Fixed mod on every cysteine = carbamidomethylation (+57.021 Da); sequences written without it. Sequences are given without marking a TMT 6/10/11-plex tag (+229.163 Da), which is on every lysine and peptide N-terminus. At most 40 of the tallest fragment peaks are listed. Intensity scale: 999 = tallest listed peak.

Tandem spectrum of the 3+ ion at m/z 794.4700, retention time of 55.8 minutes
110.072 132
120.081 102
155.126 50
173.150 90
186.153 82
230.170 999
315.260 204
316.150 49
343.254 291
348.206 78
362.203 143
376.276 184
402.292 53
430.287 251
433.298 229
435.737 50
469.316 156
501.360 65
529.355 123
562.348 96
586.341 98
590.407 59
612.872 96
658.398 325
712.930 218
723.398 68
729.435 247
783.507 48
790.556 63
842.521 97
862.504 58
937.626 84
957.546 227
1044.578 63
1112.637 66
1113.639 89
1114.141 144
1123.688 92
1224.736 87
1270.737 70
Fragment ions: 376.276 [y1 +K]; 433.298 [y2 +G]; 790.556 [y3 +K]; 937.626 [y4 +F]; 469.316 [y4²⁺]; 1123.688 [y6 +GE]; 562.348 [y6²⁺]; 1224.736 [y7 +T]; 612.872 [y7²⁺]; 712.930 [y9²⁺ +SL]; 862.504 [y12²⁺ +ALN[Deamidated]]; 343.254 [b1 +L]; 430.287 [b2 +S]; 529.355 [b3 +V]; 658.398 [b4 +E]; 729.435 [b5 +A]; 842.521 [b6 +L]; 957.546 [b7 +N[Deamidated]]; 1044.578 [b8 +S]; 315.260 [a1]; 402.292 [a2]; 501.360 [a3]; 316.150 [int. SVE]; 120.081 [Imm-F]; 230.170 [whole tag]
Candidate: LSVEALN[Deamidated]SLTGEFKGK (confidence 99%)
Mods: deamidation on N7; Error: +2.5 ppm; Bonds covered: 14 of 15; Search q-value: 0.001; Source protein: Creatine kinase M-type (Ckm, P07310); Location: 157-172; Precursor neutral mass: 2380.388 Da; Order taken from the database: G11-E12

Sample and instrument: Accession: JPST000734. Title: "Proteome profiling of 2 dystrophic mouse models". The specimen is from Mus musculus. Sample conditions: strain: C57BL/6 background; material: tibialis anterior muscle; health: mixed: healthy and Duchenne muscular dystrophy models; time: 16 weeks of age; multiplexed genotypes: wild type, mdx, mdx52 (3 mice each); fraction: IEF fraction 62. The proteins were cleaved with trypsin. Acquisition details: instrument Q Exactive, fragmentation HCD.